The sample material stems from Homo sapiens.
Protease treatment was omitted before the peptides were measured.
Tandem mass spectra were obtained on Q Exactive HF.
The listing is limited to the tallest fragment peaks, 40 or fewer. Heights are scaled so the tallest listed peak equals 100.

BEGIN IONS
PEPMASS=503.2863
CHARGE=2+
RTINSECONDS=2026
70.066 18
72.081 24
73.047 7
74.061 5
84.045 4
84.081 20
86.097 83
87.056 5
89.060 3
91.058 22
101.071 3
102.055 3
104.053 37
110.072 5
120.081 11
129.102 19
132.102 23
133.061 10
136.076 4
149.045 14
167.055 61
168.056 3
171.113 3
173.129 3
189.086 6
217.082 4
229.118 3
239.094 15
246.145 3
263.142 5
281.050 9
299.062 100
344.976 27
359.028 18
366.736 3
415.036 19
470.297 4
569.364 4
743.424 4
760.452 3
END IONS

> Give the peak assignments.
imm(L/I) 86.097
imm(M) 104.053
imm(V) 72.081
y1 132.102
imm(K-NH3) 84.081
y2 263.142
imm(E-H2O) 84.045
b4 470.297
b7 743.424
b5 569.364
imm(E) 102.055

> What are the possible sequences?
1. KEVLVSSML: strong, 95%